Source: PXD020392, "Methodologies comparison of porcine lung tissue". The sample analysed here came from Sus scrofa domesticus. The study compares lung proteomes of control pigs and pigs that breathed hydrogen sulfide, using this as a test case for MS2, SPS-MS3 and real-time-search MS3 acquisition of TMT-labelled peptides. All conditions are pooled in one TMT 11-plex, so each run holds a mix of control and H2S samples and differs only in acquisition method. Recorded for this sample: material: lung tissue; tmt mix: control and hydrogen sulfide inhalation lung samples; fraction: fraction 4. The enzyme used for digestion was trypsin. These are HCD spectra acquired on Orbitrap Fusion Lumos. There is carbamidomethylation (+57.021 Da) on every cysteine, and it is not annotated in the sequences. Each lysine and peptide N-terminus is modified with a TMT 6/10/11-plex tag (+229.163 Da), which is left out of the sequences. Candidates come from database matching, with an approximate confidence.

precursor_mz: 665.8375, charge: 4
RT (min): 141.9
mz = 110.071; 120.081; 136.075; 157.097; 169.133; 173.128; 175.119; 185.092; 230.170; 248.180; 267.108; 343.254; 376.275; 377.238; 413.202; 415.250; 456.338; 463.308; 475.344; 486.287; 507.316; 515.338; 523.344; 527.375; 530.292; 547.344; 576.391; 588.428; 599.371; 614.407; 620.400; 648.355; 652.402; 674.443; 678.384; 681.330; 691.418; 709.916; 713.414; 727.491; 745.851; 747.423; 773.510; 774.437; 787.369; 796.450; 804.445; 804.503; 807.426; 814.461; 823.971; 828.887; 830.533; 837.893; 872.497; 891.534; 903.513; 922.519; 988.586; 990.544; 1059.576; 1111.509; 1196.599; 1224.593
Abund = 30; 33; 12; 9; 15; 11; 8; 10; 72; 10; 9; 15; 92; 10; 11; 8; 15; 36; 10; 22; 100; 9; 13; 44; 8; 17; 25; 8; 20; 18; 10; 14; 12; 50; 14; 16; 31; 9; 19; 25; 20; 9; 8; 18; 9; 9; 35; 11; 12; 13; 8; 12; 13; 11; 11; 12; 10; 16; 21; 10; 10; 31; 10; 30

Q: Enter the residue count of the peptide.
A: The peptide is 19 residues long.

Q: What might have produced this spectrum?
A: FLGMESCGIHETTFNSIMK
Conf.: near certain

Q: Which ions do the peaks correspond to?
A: 376.275 = y1; 507.316 = y2; 620.400 = y3; 377.238 = b1; 547.344 = b3; 678.384 = b4; 807.426 = b5; 1111.509 = b8; 1224.593 = b9; 681.330 = b10 2+; 745.851 = b11 2+; 804.445 = y5-NH3; 787.369 = b12-H2O 2+; 837.893 = b13-H2O 2+; 1196.599 = a9; 110.071 = H immonium; 120.081 = F immonium; 230.170 = intact tag

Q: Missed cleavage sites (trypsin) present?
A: Count: 0.

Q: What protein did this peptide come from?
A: Actin, cytoplasmic 1 (ACTB, Q6QAQ1), residues 266 to 284; it is shared, with other genes numbering 10.

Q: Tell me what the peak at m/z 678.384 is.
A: The m/z 678.384 peak is b4, meaning the first 4 residues (FLGM), charge 1+.

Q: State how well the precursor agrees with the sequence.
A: A theoretical m/z of 665.8376 puts the error at -0.2 ppm.